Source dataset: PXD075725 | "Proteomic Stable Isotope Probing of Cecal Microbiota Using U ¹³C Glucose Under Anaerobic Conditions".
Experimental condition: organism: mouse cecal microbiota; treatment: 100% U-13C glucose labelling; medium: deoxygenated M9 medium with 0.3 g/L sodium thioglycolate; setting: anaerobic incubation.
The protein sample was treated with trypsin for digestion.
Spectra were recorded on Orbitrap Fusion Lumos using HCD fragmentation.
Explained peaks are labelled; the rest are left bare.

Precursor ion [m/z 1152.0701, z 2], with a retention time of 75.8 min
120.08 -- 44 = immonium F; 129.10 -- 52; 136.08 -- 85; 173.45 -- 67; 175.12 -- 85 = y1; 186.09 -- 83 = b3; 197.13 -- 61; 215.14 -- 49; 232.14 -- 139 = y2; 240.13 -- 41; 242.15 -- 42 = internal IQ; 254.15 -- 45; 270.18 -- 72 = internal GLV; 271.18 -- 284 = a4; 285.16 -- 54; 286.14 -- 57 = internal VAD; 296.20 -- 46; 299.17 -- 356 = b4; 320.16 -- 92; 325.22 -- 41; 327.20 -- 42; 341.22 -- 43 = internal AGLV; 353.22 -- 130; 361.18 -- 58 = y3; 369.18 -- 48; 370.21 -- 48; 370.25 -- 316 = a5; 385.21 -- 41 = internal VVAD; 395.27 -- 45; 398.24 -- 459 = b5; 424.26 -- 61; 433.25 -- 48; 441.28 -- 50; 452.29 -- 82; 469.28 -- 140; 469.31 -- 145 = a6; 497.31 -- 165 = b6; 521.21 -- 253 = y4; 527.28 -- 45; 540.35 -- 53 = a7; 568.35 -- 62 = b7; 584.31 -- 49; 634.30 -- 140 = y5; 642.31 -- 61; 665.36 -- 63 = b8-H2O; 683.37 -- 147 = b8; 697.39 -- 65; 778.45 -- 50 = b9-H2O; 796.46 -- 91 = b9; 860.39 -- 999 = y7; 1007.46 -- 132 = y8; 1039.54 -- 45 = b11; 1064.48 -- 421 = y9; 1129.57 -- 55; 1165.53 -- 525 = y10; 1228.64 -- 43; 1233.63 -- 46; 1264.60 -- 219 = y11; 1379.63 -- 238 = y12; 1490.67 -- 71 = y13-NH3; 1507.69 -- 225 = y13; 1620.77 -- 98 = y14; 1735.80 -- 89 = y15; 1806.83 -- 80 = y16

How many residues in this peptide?
Residues: 22.

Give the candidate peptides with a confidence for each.
1. GAGLVVADIQDVTGFPEIC[Carbamidomethyl]EGR | 99%

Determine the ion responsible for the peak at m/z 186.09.
Peak m/z 186.09 -> b3: the first 3 residues (GAG), charge 1+.

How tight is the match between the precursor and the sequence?
Error -0.3 ppm vs. calculated m/z 1152.0704.

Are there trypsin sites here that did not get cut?
None present.

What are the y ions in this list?
y1, y2, y3, y4, y5, y7, y8, y9, y10, y11, y12, y13, y14, y15 and y16.